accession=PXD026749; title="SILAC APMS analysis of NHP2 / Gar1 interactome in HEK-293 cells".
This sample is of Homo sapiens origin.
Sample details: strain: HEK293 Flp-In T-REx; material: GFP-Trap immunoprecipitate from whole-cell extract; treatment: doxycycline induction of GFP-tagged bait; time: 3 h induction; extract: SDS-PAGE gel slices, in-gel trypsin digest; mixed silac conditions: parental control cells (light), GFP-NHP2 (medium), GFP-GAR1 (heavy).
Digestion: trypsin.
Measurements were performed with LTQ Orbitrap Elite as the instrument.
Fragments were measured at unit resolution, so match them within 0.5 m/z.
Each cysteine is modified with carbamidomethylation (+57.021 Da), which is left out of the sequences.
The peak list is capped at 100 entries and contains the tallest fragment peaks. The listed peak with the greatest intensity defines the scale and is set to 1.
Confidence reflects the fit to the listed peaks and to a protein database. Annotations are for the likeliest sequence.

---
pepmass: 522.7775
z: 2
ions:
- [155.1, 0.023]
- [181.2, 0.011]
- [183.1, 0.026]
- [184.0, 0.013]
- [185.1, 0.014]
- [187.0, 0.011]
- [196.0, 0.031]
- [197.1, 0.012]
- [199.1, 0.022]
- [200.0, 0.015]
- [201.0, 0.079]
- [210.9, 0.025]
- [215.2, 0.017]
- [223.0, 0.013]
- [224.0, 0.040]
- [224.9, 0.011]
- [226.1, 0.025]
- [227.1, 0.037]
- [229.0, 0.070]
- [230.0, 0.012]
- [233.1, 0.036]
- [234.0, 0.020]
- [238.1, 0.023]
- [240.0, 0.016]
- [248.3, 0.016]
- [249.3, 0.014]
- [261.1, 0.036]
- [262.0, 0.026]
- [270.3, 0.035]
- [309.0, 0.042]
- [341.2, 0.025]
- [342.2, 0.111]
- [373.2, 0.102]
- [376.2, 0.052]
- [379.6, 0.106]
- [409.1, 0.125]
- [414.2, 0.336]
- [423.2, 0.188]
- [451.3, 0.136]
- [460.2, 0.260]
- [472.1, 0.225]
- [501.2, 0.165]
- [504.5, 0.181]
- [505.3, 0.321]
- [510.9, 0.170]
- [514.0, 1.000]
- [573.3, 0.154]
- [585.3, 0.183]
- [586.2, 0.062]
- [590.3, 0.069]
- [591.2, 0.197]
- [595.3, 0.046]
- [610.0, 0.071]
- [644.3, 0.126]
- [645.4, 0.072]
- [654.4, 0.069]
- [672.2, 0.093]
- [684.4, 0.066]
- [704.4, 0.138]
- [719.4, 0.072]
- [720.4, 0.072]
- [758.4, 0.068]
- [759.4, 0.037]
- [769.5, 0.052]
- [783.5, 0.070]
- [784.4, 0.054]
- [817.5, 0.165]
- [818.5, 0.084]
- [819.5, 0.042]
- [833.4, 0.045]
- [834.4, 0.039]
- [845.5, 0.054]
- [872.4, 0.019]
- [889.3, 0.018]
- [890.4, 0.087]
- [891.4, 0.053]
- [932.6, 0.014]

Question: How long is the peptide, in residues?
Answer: 9 residues long.

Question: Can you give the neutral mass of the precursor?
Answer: First m/z − 1.00728, then × 2: 1043.540 Da.

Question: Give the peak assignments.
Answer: y3 341.2 | p-H2O^2 514.0 | y5 or b5 573.3 | b6 704.4 | y6-NH3 719.4 | b7 833.4 | b8 890.4 | b8+i 891.4

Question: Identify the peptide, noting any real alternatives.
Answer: TAK(+8)YTMEGK(+8)
Estimated probability: 90%

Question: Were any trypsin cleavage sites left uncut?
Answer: No site was missed.

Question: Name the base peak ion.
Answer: The peak at m/z 514.0 belongs to p-H2O^2, i.e. the whole peptide after loss of water.